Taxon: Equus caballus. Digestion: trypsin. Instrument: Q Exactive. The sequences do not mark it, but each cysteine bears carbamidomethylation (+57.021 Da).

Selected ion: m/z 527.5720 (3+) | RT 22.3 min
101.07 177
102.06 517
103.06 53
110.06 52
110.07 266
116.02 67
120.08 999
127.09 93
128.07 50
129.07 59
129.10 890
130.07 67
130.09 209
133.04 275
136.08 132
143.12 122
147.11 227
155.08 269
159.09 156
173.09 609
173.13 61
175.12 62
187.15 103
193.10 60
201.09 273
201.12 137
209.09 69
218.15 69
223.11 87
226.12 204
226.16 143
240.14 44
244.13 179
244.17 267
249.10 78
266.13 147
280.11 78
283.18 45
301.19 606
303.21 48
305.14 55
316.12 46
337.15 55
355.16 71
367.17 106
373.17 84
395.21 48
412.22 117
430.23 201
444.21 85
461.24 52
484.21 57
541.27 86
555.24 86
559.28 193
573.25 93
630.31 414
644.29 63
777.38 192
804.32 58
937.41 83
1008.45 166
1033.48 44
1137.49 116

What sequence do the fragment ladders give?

In neutral form, the 3+ precursor at m/z 527.5720 has a mass of 1579.694 Da.

y series, read from the C-terminus, beginning at water plus a proton (19.018):
y1 147.11: +128.09 = K
y2 244.17: +97.06 = P
y3 301.19: +57.02 = G
y4 430.23: +129.04 = E
y5 559.28: +129.05 = E
y6 630.31: +71.03 = A
y7 777.38: +147.07 = F
y8 937.41: +160.03 = C(+57.02)
y9 1008.45: +71.04 = A
y10 1137.49: +129.04 = E
What is left from the last y ion to MH+: 443.21 = an unresolved gap

For the b series, read from the N-terminus and start from a proton (1.007):
b2 201.09: +200.08 = a gap that fits A + E (order open)
b3 316.12: +115.03 = D
b4 444.21: +128.09 = K
b5 573.25: +129.04 = E
b6 644.29: +71.04 = A
b7 804.32: +160.03 = C(+57.02)

Result: (200.08 Da)DKEACFAEEGPK, incomplete where a mass is shown.

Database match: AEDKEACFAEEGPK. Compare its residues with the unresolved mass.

200.08 = AE (calculated 200.080)
Its calculated mass is 1579.682 Da, and the precursor gives 1579.694.

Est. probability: 99%
Fragment matches: immonium E = 102.06, immonium F = 120.08, internal GP-CO = 127.09, y1-H2O = 129.10, y1-NH3 = 130.09, immonium C(cam) = 133.04, y1 = 147.11, internal GP = 155.08, a2 = 173.09, b2 = 201.09, y2-H2O = 226.16, internal DK = 244.13, y2 = 244.17, y3-H2O = 283.18, y3 = 301.19, b3 = 316.12, internal EDK-H2O = 355.16, internal EDK = 373.17, y4-H2O = 412.22, y4 = 430.23, b4 = 444.21, y5-H2O = 541.27, b5-H2O = 555.24, y5 = 559.28, b5 = 573.25, y6 = 630.31, b6 = 644.29, y7 = 777.38, b7 = 804.32, y8 = 937.41, y9 = 1008.45, y10 = 1137.49